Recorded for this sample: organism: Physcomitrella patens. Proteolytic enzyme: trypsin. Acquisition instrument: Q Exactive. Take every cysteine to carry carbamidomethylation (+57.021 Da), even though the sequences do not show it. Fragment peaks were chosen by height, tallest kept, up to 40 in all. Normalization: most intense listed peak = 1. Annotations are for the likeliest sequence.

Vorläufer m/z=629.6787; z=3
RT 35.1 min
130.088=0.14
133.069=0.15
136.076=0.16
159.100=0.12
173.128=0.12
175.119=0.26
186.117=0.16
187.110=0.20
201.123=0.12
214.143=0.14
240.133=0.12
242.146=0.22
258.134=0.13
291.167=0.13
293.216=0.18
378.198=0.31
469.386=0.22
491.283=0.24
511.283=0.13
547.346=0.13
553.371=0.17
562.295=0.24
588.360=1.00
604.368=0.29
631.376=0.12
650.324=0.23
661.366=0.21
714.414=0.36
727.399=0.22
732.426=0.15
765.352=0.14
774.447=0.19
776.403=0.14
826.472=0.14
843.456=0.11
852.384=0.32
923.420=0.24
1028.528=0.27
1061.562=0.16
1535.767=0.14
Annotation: 291.167 [y3 +GSK], 378.198 [y4 +S], 491.283 [y5 +L], 604.368 [y6 +L], 732.426 [y7 +Q], 1061.562 [y10 +SNQ], 727.399 [b7], 826.472 [b8 +V], 130.088 [y1-NH3], 714.414 [y7-H2O], 843.456 [y8-NH3]
Leading candidate: LAGEKDLVSNQQLLSGSK
Confidence: 0.90
Chemical formula: C80H139N23O29
Calculated monoisotopic mass: 1886.0109 Da
Precursor error: +1.8 ppm
Explained intensity: 27%
Bonds covered: 7 of 17
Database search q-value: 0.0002
Observed mass: 1886.014 Da
Stretches of unproven order: L1-L7, S9-Q11, G16-K18